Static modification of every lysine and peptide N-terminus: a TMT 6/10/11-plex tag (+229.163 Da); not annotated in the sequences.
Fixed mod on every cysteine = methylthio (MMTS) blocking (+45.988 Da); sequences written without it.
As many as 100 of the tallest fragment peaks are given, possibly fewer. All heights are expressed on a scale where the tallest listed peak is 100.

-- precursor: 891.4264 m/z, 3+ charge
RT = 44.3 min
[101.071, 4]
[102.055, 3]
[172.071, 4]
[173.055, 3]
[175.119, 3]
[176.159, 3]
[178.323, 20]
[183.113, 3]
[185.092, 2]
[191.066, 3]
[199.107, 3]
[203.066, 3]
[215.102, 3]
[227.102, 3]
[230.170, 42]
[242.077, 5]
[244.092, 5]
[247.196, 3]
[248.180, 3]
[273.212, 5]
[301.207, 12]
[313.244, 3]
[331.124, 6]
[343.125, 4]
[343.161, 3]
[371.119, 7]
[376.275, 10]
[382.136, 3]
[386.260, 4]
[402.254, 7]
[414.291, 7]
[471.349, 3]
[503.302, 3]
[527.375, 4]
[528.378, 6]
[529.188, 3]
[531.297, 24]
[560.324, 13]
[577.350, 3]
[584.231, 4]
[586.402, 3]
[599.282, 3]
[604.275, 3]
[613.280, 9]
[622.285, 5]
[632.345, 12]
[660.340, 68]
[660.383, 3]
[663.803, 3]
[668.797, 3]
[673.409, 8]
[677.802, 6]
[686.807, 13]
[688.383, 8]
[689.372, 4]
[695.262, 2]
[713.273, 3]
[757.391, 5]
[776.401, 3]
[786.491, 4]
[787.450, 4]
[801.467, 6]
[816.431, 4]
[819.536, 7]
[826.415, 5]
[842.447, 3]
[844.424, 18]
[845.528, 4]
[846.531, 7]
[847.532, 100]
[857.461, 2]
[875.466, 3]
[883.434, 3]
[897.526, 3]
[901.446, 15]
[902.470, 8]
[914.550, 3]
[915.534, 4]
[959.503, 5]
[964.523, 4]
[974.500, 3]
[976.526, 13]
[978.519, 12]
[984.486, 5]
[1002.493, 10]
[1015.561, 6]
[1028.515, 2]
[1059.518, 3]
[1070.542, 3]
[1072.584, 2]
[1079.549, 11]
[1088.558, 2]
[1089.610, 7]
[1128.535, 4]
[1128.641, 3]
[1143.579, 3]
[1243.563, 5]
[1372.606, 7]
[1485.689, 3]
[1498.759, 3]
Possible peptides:
- ATEEPSGTGS[+79.9663]DELIKSDQVNG (0.99)
Mods: phosphorylation on S10
Theoretical neutral mass: 2671.2631 Da
Share of listed intensity explained: 50%
From protein: Caveolae-associated protein 1 (Cavin1, O54724)
Position in protein: 33-53
Peptide ends: one end was not made by the enzyme
Order taken from the database: S10-L13, K15-D17, Q18-G21
Annotated peaks:
immonium Q: 101.07
immonium E: 102.06
y2-18: 172.07
y2-17: 173.06
cleaved tag: 230.17
a1: 273.21
b1: 301.21
internal SDQ: 331.12
internal DQV: 343.16
b2: 402.25
a3: 503.30
b3: 531.30
internal KSD: 560.32
a4: 632.35
b4: 660.34
internal IKSD: 673.41
internal KSDQ: 688.38
b5: 757.39
a6: 816.43
b6-18: 826.42
b6: 844.42
b7-18: 883.43
b7: 901.45
y7-17: 959.50
a8: 974.50
y7: 976.53
b15-98^2: 978.52
b8-18: 984.49
b8: 1002.49
b9: 1059.52
y8-17: 1072.58
b17-98^2: 1079.55
y8: 1089.61
b17^2: 1128.54
b18-98^2: 1143.58
b11-98: 1243.56
b12-98: 1372.61
b13-98: 1485.69

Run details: Derived from Mus musculus. Experimental condition: strain: C57BL/6J; material: quadriceps muscle; extract: TiO2 phosphopeptide enrichment (acetyl-lysine flow-through); sex: female; mixed groups: young, aged, aged + Corylin, pooled reference. Peptides were produced with trypsin as the protease. MS/MS acquired on Orbitrap Fusion Lumos.